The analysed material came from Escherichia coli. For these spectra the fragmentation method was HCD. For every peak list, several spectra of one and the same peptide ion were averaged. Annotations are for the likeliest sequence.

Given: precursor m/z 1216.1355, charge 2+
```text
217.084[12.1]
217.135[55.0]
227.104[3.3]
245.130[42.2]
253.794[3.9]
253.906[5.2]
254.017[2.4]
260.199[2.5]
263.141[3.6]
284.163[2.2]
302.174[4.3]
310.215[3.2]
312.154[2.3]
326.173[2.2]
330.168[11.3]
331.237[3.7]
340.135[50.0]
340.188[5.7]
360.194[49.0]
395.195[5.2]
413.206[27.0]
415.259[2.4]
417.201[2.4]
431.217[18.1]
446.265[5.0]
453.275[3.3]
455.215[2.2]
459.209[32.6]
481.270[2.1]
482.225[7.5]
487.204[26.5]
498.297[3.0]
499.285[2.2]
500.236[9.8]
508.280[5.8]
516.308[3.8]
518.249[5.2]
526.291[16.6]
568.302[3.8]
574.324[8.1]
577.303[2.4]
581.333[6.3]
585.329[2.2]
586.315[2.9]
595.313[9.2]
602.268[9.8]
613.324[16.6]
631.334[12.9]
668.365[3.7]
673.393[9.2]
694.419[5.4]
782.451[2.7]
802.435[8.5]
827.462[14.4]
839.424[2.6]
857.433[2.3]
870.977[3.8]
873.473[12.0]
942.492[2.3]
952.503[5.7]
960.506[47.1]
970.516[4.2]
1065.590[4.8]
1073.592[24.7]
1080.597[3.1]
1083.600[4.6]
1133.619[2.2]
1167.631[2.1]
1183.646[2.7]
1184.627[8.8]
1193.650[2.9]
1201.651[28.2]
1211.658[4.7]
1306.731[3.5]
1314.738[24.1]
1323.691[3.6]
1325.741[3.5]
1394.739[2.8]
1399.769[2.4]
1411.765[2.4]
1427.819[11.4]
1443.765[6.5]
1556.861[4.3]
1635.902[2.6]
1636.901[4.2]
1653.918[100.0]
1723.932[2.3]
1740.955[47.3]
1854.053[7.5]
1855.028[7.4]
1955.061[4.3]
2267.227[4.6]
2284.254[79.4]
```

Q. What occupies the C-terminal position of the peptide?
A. Lysine (K).

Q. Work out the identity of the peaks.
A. internal-SE 217.084 | internal-PE 227.104 | y2 260.199 | internal-TLS-H2O 284.163 | internal-TLS 302.174 | internal-SEL-H2O 312.154 | internal-SEL 330.168 | y3 331.237 | internal-PEL 340.188 | b4-CH4SO 413.206 | internal-LTLS 415.259 | internal-SELT 431.217 | y4 446.265 | internal-PELL 453.275 | y5 574.324 | internal-PELLQ 581.333 | y6 673.393 | internal-PELLQI 694.419 | y7 802.435 | y15^2+ 827.462 | y16^2+ 870.977 | y8 873.473 | y9-H2O 942.492 | y9 960.506 | y10 1073.592 | y21-H2O^2+ 1133.619 | y11-H2O 1183.646 | y11-NH3 1184.627 | y11 1201.651 | y12 1314.738 | y13 1427.819 | y14 1556.861 | y15-H2O 1635.902 | y15-NH3 1636.901 | y15 1653.918 | y16-NH3 1723.932 | y16 1740.955 | y21 2284.254

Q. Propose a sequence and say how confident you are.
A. M[Oxidation]SELTLSPELLQISAEVQDALK, 0.99

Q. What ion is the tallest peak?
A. The peak at m/z 1653.918 is the ion y15, which here means the last 15 residues (PELLQISAEVQDALK), charge 1+.

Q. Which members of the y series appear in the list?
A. y2, y3, y4, y5, y6, y7, y8, y9, y10, y11, y12, y13, y14, y15, y16 and y21.

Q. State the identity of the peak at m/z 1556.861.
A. The peak at m/z 1556.861 belongs to y14, i.e. the last 14 residues (ELLQISAEVQDALK), charge 1+.